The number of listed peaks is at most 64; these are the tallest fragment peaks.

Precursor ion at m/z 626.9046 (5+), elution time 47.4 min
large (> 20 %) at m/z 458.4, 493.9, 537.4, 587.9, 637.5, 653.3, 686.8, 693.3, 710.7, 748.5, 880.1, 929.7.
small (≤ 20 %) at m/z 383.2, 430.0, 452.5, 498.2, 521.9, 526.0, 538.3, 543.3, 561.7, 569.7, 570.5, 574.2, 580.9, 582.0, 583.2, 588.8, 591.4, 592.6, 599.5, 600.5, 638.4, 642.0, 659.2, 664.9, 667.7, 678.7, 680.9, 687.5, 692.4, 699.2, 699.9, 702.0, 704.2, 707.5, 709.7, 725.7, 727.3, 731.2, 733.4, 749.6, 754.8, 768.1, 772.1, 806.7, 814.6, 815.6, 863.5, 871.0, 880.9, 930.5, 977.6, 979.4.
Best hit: HQETYGSTQHLPYSEVVTSAPGTMTRPR
Match confidence: fairly confident
Other possibilities: n/a
Theoretical neutral mass: 3129.4938 Da | Precursor mass error: -2.3 ppm | Cleavages seen: 8 of 27 | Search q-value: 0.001 | Measured neutral mass: 3129.487 Da | Residues whose order the peaks leave open: H1-Y5, G6-L11, P12-E15, P21-R28
Peak identities: {"587.9": "y11(2+)", "880.1": "b15(2+)", "929.7": "b16(2+)", "537.4": "y10(2+)", "637.5": "y12(2+)", "458.4": "y8(2+)", "686.8": "b18(3+) or y13(2+)", "653.3": "b17(3+)", "493.9": "y9(2+)", "642.0": "b11(2+)", "772.1": "b13(2+) or b21(3+)", "699.2": "b6-17", "659.2": "b5"}

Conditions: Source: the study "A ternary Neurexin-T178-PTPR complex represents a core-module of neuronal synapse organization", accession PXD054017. The study covers Mus musculus and Rattus norvegicus. Conditions of this sample: material: brain membrane fraction; treatment: affinity purification with anti-NRX1A; method: Orbitrap Elite, CID top10. The sample was digested using trypsin. The method of fragmentation was CID. The fragment scans are low resolution (about ±0.5 m/z).